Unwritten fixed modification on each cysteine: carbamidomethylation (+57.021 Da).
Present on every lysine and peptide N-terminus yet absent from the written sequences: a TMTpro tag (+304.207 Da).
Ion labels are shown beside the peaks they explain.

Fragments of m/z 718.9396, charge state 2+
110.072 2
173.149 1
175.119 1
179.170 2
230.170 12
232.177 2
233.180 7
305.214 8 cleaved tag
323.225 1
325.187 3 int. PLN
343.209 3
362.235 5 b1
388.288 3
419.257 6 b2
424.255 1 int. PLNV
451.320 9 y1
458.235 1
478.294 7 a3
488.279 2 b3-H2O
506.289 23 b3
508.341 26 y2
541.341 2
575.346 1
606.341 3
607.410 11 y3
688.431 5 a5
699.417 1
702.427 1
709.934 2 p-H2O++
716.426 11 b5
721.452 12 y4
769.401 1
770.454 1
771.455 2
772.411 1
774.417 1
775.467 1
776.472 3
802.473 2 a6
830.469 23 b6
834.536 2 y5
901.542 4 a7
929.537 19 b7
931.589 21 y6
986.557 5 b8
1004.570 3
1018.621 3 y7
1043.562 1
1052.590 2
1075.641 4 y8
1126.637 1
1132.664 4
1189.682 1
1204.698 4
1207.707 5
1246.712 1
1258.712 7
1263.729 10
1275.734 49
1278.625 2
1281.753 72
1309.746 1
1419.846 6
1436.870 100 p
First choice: GGSPLNVGK
Match confidence: confident
PTMs: only the fixed ones
Monoisotopic mass: 1435.8644 Da
Precursor error: +0.2 ppm
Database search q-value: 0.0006
Taxon: Python bivittatus

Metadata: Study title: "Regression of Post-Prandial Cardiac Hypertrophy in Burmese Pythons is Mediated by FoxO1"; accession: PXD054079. The sample derives from Python bivittatus. Recorded for this sample: material: heart ventricle tissue; mixed: pooled feeding timepoints (TMT multiplex). Digestion protease: trypsin. Spectrometer: Q Exactive HF-X. The software merged each recognised isotope cluster into one peak at charge 1.